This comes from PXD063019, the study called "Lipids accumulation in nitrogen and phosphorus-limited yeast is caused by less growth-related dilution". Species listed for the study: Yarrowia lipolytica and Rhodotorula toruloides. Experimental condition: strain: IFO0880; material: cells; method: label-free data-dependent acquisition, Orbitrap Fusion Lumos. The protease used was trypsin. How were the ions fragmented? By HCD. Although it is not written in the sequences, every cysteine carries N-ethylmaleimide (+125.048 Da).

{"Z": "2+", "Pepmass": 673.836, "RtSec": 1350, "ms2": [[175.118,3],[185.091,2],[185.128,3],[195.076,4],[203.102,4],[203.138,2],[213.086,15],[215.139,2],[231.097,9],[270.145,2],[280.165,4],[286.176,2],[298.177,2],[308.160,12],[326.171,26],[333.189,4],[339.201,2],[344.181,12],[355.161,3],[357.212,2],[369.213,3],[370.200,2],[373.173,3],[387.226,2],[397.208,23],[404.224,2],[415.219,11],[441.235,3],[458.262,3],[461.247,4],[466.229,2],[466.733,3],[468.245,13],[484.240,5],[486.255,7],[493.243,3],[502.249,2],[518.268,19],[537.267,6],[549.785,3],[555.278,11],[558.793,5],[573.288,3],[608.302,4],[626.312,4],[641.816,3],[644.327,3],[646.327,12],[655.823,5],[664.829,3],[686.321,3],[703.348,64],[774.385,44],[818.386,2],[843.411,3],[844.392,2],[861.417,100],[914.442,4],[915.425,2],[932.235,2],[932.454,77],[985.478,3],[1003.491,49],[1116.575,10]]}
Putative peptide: ETLAASAGQGGAGTR (firm)
Mods: none | Formula: C53H91N19O22 | Bonds covered: 12 of 14 | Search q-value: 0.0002 | Precursor neutral mass: 1345.657 Da | Stretches of unproven order: E1-T2, G13-T14
Identified fragments: y1 (175.118), int(LA) (185.128), a2 (203.102), b2-H2O (213.086), int(TL) (215.139), b2 (231.097), int(TLA) (286.176), b3-H2O (326.171), y3 (333.189), b3 (344.181), int(TLAA) (357.212), a4 (387.226), b4-H2O (397.208), y4 (404.224), b4 (415.219), a5 (458.262), y5 (461.247), y11++ (466.733), b5-H2O (468.245), b5 (486.255), y12-H2O++ (493.243), y12++ (502.249), y6 (518.268), y13-H2O++ (549.785), b6-H2O (555.278), y13++ (558.793), b6 (573.288), b7-H2O (626.312), b7 (644.327), y7 (646.327), precursor-H2O++ (664.829), y8-NH3 (686.321), y8 (703.348), y9 (774.385), y10-H2O (843.411), y10-NH3 (844.392), y10 (861.417), y11-H2O (914.442), y11-NH3 (915.425), y11 (932.454), y12-H2O (985.478), y12 (1003.491), y13 (1116.575)